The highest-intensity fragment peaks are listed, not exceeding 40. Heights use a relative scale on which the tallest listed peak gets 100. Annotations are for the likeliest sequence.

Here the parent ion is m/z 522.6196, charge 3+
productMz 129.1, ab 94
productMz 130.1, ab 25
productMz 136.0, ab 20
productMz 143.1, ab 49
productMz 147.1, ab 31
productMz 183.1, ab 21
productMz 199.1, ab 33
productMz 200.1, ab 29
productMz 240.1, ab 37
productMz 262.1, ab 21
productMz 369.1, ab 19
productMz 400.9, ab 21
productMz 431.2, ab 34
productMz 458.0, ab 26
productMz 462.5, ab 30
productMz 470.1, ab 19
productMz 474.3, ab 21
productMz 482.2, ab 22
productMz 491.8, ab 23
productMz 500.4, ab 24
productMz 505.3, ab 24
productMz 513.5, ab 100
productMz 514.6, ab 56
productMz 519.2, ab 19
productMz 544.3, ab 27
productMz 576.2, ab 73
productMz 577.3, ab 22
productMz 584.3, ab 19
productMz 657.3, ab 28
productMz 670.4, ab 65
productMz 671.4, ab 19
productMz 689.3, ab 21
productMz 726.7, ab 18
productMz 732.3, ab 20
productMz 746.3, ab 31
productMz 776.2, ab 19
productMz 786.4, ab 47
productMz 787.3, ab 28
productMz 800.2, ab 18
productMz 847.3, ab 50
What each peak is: 732.3 (y6) | 491.8 (y8++ +HI) | 670.4 (y11++ +D[+57.0215]KG) | 576.2 (b10++) | 199.1 (a2) | 584.3 (b5 or y10++)
Ranking: {"LID[+57.0215]KGHINSDQIR": "20%", "LIDKGH[+57.0215]INSDQIR": "5%"}
Measured neutral mass: 1564.837 Da

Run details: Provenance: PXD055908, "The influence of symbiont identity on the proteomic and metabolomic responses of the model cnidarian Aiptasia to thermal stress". organism=Exaiptasia diaphana. The sample: material: host tissue fraction (symbionts removed). Digestion was done with trypsin. Fragmentation was carried out by HCD, with Orbitrap Fusion Lumos as the instrument. Fragment tolerance: 0.5 m/z.